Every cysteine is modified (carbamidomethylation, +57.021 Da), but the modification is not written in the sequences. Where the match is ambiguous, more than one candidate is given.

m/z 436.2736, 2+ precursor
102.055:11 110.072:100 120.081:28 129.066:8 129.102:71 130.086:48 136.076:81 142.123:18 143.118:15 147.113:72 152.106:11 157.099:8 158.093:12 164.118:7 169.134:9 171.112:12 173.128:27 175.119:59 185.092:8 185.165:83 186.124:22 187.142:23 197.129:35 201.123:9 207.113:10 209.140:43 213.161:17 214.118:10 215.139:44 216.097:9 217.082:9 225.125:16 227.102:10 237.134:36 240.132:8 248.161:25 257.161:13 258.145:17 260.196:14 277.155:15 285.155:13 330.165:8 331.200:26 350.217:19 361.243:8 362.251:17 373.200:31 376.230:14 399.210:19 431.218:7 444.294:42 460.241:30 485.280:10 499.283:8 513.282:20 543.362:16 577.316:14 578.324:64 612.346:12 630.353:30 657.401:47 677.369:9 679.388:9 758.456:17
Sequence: LTNVAVVR
Probability: 85%
Other possibilities: none of these 15%
Mods: none; Intensity explained: 21%; Backbone bonds with an ion: 6 of 7; Precursor neutral mass: 870.533 Da; Stretches of unproven order: none
Fragment annotation:
- y1-NH3, 158.093
- y1, 175.119
- a2, 187.142
- b2-H2O, 197.129
- b2, 215.139
- y2-NH3, 257.161
- internal NVA, 285.155
- y4, 444.294
- b5, 499.283
- y5, 543.362
- y6, 657.401
- y7, 758.456

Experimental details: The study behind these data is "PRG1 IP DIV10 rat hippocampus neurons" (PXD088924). The sample was sourced from Rattus norvegicus. Enzyme used for proteolysis: trypsin. Source instrument: Q Exactive HF-X. Multiply charged fragments may be listed at their singly charged m/z, since the data were charge-deconvoluted.